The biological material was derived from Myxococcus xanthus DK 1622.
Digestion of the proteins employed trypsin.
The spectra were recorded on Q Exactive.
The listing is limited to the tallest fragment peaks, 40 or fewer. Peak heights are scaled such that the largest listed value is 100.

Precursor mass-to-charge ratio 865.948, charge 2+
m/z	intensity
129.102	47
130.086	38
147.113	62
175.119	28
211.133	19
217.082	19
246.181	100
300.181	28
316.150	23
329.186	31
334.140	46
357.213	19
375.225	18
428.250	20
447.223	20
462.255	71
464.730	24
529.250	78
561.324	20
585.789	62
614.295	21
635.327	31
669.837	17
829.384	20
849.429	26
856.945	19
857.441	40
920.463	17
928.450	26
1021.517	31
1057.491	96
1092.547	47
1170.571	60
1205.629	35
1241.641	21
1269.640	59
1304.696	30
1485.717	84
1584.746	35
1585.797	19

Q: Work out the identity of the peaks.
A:
ion	m/z
y1-H2O	129.102
y1-NH3	130.086
y1	147.113
int SE	217.082
y2	246.181
int VSE	316.150
y3-H2O	357.213
y3	375.225
y4	462.255
b10(2+)	464.730
b11(2+)	529.250
y5	561.324
b12(2+)	585.789
b6	614.295
b13(2+)	635.327
b14-H2O(2+)	669.837
b9	829.384
precursor-H2O(2+)	856.945
precursor-NH3(2+)	857.441
b10	928.450
b11	1057.491
b12	1170.571
a13	1241.641
b13	1269.640
b15	1485.717

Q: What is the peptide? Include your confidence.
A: RAGEAEASGVELVSEVK
P(correct): 0.99
Apparently also in the isolation window: VASAVVIATAGTGAEMKR (2+, m/z 866.48): y1 175.119, b5 428.250, y8 849.429, y9 920.463, y11 1092.547, y12 1205.629, y13 1304.696